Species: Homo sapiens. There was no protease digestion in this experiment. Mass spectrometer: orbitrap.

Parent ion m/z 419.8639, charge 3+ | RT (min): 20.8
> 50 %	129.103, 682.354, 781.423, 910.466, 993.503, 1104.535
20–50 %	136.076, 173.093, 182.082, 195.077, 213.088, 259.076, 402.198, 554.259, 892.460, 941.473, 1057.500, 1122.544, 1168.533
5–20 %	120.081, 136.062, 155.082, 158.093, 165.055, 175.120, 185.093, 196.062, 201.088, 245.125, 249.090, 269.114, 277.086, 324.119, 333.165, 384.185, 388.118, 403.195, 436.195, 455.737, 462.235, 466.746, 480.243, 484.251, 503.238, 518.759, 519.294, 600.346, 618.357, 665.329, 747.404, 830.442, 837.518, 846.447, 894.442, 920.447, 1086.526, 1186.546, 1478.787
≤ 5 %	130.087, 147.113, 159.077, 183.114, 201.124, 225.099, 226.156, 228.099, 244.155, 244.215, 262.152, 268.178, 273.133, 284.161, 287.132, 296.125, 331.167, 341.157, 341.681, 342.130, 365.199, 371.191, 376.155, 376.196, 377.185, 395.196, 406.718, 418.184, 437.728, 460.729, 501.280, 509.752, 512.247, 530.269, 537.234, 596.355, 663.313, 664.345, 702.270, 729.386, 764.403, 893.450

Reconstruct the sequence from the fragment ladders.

The precursor has m/z 419.8639 and charge 3+, which gives a neutral mass of 1256.570 Da.

The y ions, taken from the C-terminus, build up from water plus a proton (19.018):
y1 182.082: +163.064 = Y
y2 269.114: +87.032 = S
y4 554.259: +285.145 = a gap consistent with E + R, or V + W
y5 682.354: +128.095 = K
y6 781.423: +99.069 = V
y7 910.466: +129.043 = E
y8 1057.500: +147.034 = M(+15.99)
y9 1186.546: +129.046 = E
MH+ exceeds the last y ion by 71.03, corresponding to A

That gives AEM(+15.99)EVK<gap 285.145>SY; these steps do not settle the rest.

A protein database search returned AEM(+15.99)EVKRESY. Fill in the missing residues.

285.145 Da is RE, whose residues add up to 285.144.
Peptide mass: 1256.571 Da (calculated).

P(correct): 0.99
What each peak is: imm Y = 136.076 | a2 = 173.093 | y1 = 182.082 | b2 = 201.088 | int(EM(+15.99)-CO) = 249.090 | int(EM(+15.99)-H2O) = 259.076 | y2 = 269.114 | int(EM(+15.99)) = 277.086 | y5-NH3 2+ = 333.165 | y5 2+ = 341.681 | int(M(+15.99)EV) = 376.155 | y7 2+ = 455.737 | int(KRES) = 501.280 | y4-NH3 = 537.234 | y4 = 554.259 | y5-H2O = 664.345 | y5-NH3 = 665.329 | y5 = 682.354 | y6-NH3 = 764.403 | y6 = 781.423 | y7-H2O = 892.460 | y7 = 910.466 | y8-CH4SO = 993.503 | y8 = 1057.500 | y9-CH4SO = 1122.544 | y9-H2O = 1168.533 | y9 = 1186.546